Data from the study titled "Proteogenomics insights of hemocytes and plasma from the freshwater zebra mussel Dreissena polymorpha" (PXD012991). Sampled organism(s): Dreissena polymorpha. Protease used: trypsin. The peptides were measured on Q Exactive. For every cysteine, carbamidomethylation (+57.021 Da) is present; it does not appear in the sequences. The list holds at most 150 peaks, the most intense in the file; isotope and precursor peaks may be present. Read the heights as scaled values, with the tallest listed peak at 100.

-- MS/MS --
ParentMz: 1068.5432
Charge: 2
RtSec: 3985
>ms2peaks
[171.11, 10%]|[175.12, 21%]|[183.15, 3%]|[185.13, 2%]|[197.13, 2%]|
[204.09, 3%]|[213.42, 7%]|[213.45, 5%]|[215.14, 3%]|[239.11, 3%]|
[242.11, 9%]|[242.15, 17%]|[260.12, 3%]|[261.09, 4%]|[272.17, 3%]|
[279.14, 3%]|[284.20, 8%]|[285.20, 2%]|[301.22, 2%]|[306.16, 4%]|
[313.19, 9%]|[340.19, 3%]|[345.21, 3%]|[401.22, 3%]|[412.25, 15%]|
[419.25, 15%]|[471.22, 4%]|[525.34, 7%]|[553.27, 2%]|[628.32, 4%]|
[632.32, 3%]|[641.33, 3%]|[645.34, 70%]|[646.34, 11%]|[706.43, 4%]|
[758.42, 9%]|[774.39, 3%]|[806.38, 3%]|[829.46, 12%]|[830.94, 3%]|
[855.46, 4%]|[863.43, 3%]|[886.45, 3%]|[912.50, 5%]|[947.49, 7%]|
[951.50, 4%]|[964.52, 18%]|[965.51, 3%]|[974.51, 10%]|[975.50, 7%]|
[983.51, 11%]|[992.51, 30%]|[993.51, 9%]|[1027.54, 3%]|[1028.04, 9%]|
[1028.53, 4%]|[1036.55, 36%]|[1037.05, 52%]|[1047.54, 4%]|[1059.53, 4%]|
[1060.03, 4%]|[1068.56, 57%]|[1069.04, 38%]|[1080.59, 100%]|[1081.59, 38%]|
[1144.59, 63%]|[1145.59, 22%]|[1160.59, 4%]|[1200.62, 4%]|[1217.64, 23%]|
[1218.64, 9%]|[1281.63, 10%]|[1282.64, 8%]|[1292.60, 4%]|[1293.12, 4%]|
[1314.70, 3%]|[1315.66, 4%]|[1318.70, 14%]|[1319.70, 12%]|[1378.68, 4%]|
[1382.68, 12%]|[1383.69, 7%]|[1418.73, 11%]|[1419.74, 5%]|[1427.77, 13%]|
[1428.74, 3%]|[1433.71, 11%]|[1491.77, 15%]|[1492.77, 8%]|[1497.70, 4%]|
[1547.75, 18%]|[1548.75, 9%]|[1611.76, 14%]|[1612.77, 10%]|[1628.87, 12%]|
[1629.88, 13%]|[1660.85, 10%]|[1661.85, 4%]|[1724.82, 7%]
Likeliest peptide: VAIQLNDTHPAM(ox)AIPELMR (fairly high)
Precursor error: -7.0 ppm
Matched intensity: 78%
Backbone bonds with an ion: 16 of 18
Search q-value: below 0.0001
Residues whose order the peaks leave open: V1-A2, P15-E16
Explained peaks: y1 +R at 175.12 | y2 +M at 306.16 | y3 +L at 419.25 | y5 +PE at 645.34 | y6 +I at 758.42 | y7 +A at 829.46 | y9 +AM(ox) at 1047.54 | y10 +P at 1144.59 | y11 +H at 1281.63 | y11²⁺ at 641.33 | y12 +T at 1382.68 | y13 +D at 1497.70 | y14 +N at 1611.76 | y14²⁺ at 806.38 | y15 +L at 1724.82 | y17²⁺ +IQ at 983.51 | b2 +VA at 171.11 | b3 +I at 284.20 | b4 +Q at 412.25 | b5 +L at 525.34 | b8 +NDT at 855.46 | b9 +H at 992.51 | b11 +PA at 1160.59 | b13 +M(ox)A at 1378.68 | b14 +I at 1491.77 | y5-NH3 at 628.32 | y8-CH4SO at 912.50 | y10-CH4SO at 1080.59 | y11-CH4SO at 1217.64 | y11-H2O²⁺ at 632.32 | y12-CH4SO at 1318.70 | y13-CH4SO at 1433.71 | y14-CH4SO at 1547.75 | y15-CH4SO at 1660.85 | y17-CH4SO²⁺ at 951.50 | b9-H2O at 974.51 | b14-CH4SO at 1427.77 | a9 at 964.52 | prec-CH4SO²⁺ at 1036.55 | prec-H2O²⁺ at 1059.53 | internal-AI at 185.13 | internal-TH at 239.11 | internal-IQ at 242.15 | internal-AIQ at 313.19 | internal-IPE at 340.19 | internal-QLND at 471.22 | b3+i at 285.20 | y5+i at 646.34 | b9-H2O+i at 975.50 | b9+i at 993.51 | prec-CH4SO²⁺+i at 1037.05 | prec-H2O²⁺+i at 1060.03 | y10-CH4SO+i at 1081.59 | y10+i at 1145.59 | y11-CH4SO+i at 1218.64 | y11+i at 1282.64 | y12-CH4SO+i at 1319.70 | y12+i at 1383.69 | b14+i at 1492.77 | y14-CH4SO+i at 1548.75 | y14+i at 1612.77 | y15-CH4SO+i at 1661.85